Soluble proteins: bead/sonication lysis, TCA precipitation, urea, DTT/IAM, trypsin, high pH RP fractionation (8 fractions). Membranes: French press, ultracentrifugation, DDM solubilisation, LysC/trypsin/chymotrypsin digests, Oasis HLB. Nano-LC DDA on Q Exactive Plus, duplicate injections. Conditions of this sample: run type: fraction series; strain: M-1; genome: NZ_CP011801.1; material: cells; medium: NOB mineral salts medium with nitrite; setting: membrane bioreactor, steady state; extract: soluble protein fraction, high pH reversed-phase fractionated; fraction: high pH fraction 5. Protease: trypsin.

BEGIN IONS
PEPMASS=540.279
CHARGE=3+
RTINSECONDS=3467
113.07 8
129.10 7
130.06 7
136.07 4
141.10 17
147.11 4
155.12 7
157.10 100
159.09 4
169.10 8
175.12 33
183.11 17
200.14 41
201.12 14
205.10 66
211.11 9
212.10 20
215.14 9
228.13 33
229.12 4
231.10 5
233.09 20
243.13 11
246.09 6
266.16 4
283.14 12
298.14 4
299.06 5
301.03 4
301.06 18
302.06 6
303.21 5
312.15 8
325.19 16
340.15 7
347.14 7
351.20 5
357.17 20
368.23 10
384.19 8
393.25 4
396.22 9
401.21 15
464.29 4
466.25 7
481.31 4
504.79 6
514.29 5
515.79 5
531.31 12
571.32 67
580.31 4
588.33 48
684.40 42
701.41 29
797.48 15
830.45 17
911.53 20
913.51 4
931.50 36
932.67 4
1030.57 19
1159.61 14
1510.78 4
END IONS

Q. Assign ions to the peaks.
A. y1 175.12; internal VT-H2O 183.11; internal NL-CO 200.14; internal VT 201.12; a2 205.10; internal EV-H2O 211.11; internal LE-CO 215.14; internal NL 228.13; internal EV 229.12; internal TE 231.10; b2 233.09; internal LE 243.13; internal MN 246.09; y4++ 266.16; y2 303.21; b3 347.14; y6++ 351.20; internal NLE 357.17; y8++ 466.25; y9++ 515.79; y4 531.31; y10++ 580.31; y5 588.33; y6 701.41; y7 830.45; y8 931.50; y9 1030.57; y10 1159.61

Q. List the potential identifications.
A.
  TMNLEVTELGPMKR (confidence 0.99)

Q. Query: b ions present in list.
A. b2 and b3.

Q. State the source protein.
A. Trigger factor (tig, A0A0K2G6S9), residues 2 to 15.